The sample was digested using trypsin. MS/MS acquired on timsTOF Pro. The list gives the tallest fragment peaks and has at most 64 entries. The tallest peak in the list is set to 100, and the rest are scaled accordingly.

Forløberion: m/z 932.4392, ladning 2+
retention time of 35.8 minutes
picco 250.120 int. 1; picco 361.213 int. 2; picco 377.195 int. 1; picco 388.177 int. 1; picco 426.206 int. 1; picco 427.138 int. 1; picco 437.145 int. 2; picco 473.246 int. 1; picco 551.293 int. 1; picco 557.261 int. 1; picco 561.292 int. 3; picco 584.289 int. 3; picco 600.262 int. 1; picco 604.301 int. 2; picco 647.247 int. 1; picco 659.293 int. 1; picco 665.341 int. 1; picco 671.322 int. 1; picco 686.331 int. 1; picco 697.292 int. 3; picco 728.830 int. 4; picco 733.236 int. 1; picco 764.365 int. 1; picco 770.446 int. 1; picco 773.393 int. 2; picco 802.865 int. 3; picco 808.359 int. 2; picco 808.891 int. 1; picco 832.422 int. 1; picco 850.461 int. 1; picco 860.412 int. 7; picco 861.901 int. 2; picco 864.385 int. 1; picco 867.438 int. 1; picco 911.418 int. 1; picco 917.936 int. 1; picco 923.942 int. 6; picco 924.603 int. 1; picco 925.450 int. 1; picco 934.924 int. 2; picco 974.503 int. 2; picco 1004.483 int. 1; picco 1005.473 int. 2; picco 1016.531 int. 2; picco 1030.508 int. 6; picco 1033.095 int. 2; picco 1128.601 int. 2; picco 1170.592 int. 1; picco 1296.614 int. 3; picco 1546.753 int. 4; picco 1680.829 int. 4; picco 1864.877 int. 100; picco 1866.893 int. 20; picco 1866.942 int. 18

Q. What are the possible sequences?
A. FLFC(cam)EHGLSPDAEVSR
P(correct): 0.99

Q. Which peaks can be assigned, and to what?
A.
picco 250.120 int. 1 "?"; picco 361.213 int. 2 "y3"; picco 377.195 int. 1 "?"; picco 388.177 int. 1 "?"; picco 426.206 int. 1 "?"; picco 427.138 int. 1 "?"; picco 437.145 int. 2 "?"; picco 473.246 int. 1 "?"; picco 551.293 int. 1 "?"; picco 557.261 int. 1 "?"; picco 561.292 int. 3 "y5"; picco 584.289 int. 3 "y11^2"; picco 600.262 int. 1 "?"; picco 604.301 int. 2 "?"; picco 647.247 int. 1 "?"; picco 659.293 int. 1 "y6-NH3"; picco 665.341 int. 1 "?"; picco 671.322 int. 1 "?"; picco 686.331 int. 1 "?"; picco 697.292 int. 3 "b5"; picco 728.830 int. 4 "y13^2"; picco 733.236 int. 1 "?"; picco 764.365 int. 1 "?"; picco 770.446 int. 1 "?"; picco 773.393 int. 2 "y7"; picco 802.865 int. 3 "?"; picco 808.359 int. 2 "?"; picco 808.891 int. 1 "?"; picco 832.422 int. 1 "?"; picco 850.461 int. 1 "?"; picco 860.412 int. 7 "y8"; picco 861.901 int. 2 "?"; picco 864.385 int. 1 "?"; picco 867.438 int. 1 "?"; picco 911.418 int. 1 "?"; picco 917.936 int. 1 "?"; picco 923.942 int. 6 "precursor-NH3^2"; picco 924.603 int. 1 "?"; picco 925.450 int. 1 "?"; picco 934.924 int. 2 "?"; picco 974.503 int. 2 "?"; picco 1004.483 int. 1 "b8"; picco 1005.473 int. 2 "?"; picco 1016.531 int. 2 "?"; picco 1030.508 int. 6 "y10"; picco 1033.095 int. 2 "?"; picco 1128.601 int. 2 "?"; picco 1170.592 int. 1 "?"; picco 1296.614 int. 3 "y12"; picco 1546.753 int. 4 "?"; picco 1680.829 int. 4 "?"; picco 1864.877 int. 100 "?"; picco 1866.893 int. 20 "?"; picco 1866.942 int. 18 "?"